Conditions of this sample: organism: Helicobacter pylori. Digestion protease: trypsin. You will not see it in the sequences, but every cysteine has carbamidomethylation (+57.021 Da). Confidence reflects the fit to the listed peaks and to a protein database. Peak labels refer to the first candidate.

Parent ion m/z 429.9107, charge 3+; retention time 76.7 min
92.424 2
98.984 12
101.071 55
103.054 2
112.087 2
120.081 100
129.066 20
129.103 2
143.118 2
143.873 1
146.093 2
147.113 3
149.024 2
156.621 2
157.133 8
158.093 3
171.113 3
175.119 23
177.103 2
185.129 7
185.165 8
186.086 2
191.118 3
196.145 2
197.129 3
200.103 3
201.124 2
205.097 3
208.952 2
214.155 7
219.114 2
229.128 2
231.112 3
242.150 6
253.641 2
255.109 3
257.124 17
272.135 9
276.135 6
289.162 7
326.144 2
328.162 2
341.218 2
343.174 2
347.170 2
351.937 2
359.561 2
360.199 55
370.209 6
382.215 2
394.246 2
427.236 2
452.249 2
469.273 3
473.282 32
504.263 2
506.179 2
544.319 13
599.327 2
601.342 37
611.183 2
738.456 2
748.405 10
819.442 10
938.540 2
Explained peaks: 120.081 is immonium F; 360.199 is y3; 101.071 is a2; 601.342 is y6; 473.282 is y4; 175.119 is y1; 129.066 is b2; 257.124 is b3; 544.319 is y5; 748.405 is y7; 819.442 is y8; 272.135 is y2-NH3; 157.133 is internal AL-CO; 214.155 is internal QI-CO; 289.162 is y2; 185.129 is internal AL; 242.150 is internal QI; 276.135 is internal AFG; 370.209 is b4; 158.093 is y1-NH3; 171.113 is internal VA; 205.097 is internal FG; 191.118 is internal AF-CO; 469.273 is b5; 200.103 is internal AQ; 343.174 is y3-NH3; 186.086 is internal AN; 143.118 is internal VA-CO; 112.087 is immonium R-NH3; 229.128 is a3; 347.170 is internal AFGA; 341.218 is internal QIV; 177.103 is internal FG-CO; 452.249 is b5-NH3; 219.114 is internal AF
Top candidate: GAQIVAFGALANR, very strong, 99%
Modified residues: none
Calculated mass: 1286.7095 Da
Matched intensity: 86%
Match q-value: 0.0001
Protein: Orotate phosphoribosyltransferase (pyrE, P56162)
Protein positions: 133-145
Precursor neutral mass: 1286.710 Da